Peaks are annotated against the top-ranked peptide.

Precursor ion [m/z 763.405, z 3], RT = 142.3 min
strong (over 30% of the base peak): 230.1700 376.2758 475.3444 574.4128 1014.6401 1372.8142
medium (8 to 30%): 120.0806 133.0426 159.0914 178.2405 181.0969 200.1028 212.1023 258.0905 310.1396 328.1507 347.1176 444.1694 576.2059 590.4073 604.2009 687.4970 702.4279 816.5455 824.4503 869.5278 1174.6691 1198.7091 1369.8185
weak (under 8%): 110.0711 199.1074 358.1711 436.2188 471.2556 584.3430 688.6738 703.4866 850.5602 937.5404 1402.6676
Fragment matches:
ion	m/z
y1+ +K(tmt)	376.2758
y2+ +V	475.3444
y3+ +V	574.4128
y4+ +L	687.4970
y5+ +E	816.5455
y7+ +PT	1014.6401
y8+ +C(cam)	1174.6691
b4+	358.1711
b5+ +I	471.2556
b6+ +L	584.3430
b3-H2O+	212.1023
int(PT-H2O)	181.0969
int(PT)	199.1074
int(AQ)	200.1028
int(PC(cam))	258.0905
int(PTE-H2O)	310.1396
int(PTE)	328.1507
int(C(cam)W)	347.1176
int(PC(cam)W)	444.1694
int(PC(cam)WC(cam))	604.2009
imm(C(cam))	133.0426
imm(W)	159.0914
tag ion	230.1700
Proposed peptide: GTAQILSPC(cam)WC(cam)PTELVVK(tmt)
Confidence in the match: high
PTMs: carbamidomethylation on C9, carbamidomethylation on C11 and a TMT 6/10/11-plex tag on K18
Elemental formula: C99[13C]4H167N24[15N]O29S2
Calculated monoisotopic mass: 2287.1908 Da
Cleavages seen: 10 of 17
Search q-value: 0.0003
Order not fixed by the main ion series: G1-Q4, S7-W10, P12-T13

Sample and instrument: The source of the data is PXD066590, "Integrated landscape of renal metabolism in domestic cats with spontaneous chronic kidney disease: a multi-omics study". This one is from Felis catus. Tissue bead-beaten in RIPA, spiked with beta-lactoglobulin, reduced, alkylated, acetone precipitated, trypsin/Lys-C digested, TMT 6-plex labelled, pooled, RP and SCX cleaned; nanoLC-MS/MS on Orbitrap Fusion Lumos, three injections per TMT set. Experimental condition: material: kidney medulla. The protease here was trypsin. For these measurements the instrument was Orbitrap Fusion Lumos.